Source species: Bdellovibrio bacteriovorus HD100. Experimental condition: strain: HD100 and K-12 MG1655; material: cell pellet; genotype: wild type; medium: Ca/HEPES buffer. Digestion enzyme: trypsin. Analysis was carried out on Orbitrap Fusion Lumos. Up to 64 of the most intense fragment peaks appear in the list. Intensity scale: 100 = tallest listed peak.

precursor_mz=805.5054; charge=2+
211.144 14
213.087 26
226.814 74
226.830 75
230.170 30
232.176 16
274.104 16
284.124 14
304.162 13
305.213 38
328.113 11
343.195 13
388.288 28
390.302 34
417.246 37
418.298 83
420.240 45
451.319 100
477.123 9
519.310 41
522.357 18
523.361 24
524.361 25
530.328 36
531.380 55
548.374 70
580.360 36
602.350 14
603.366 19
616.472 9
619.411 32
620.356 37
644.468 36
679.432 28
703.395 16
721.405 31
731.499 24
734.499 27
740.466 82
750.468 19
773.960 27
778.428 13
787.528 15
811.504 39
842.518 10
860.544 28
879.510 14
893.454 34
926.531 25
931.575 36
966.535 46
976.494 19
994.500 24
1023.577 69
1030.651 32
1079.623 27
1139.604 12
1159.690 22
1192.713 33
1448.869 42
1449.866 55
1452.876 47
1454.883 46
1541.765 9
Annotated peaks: 451.319 y1 | 580.360 y2 | 679.432 y3 | 750.468 y4 | 879.510 y5 | 966.535 y6 | 1079.623 y7 | 1192.713 y8 | 418.298 b1 | 531.380 b2 | 644.468 b3 | 731.499 b4 | 860.544 b5 | 931.575 b6 | 1030.651 b7 | 1159.690 b8 | 842.518 b5-H2O | 390.302 a1 | 616.472 a3 | 305.213 tag ion
Peptide call: (+304.21)-ILLSEAVEK(+304.21)
Match probability: 99%
PTMs: a TMTpro tag on the N-terminus and a TMTpro tag on K9 | Chemical formula: C61[13C]14H130N12[15N]4O21 | Monoisotopic mass: 1608.9948 Da | Precursor mass error: +0.9 ppm | Intensity explained: 34% | Cleavages seen: 8 of 8 | Protein: Poly A polymerase (Bd1820, Q6MM27) | Position in protein: 318-326 | Protein's organism: Bdellovibrio bacteriovorus | Observed mass: 1608.996 Da | Order not fixed by the main ion series: none